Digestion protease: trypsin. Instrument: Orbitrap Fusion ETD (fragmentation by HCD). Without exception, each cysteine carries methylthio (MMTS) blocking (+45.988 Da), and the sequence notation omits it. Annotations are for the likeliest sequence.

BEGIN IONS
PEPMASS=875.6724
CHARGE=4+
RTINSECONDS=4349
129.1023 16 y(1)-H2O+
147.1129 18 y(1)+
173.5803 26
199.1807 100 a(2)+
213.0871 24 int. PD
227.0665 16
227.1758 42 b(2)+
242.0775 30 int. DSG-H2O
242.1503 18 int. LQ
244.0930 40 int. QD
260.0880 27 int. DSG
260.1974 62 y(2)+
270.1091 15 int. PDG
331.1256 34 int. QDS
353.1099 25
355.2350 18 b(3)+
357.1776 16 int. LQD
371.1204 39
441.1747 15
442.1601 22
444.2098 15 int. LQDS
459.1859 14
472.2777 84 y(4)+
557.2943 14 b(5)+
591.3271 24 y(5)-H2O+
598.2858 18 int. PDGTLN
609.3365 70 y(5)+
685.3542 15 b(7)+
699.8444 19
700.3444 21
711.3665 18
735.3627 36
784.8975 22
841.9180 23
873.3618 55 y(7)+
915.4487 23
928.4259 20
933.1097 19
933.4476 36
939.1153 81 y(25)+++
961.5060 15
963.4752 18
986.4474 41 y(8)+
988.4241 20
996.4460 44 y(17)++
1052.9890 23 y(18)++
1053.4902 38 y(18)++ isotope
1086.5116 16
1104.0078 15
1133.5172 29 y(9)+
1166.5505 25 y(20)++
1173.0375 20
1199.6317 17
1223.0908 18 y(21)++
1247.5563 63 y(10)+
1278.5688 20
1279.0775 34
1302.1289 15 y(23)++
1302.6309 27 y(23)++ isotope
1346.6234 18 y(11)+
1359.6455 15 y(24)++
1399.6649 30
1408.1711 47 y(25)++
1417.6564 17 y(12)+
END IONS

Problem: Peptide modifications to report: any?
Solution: No, none.

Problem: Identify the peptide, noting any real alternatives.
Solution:
#1 LLQDSGAPDGTLNIIHGQHDAVNFICDHPDIK: confident

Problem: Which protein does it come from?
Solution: Methylmalonate-semialdehyde/malonate-semialdehyde dehydrogenase [acylating], mitochondrial (Aldh6a1, Q9EQ20), residues 224 to 255.

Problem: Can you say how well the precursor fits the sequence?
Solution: Calculated m/z: 875.6738; error: -1.6 ppm.

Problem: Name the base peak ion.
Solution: The peak at m/z 199.1807 is the ion a(2)+, which here means the first 2 residues (LL), charge 1+, minus CO.

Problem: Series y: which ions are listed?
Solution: y1, y2, y4, y5, y7, y8, y9, y10, y11, y12, y17, y18, y20, y21, y23, y24 and y25.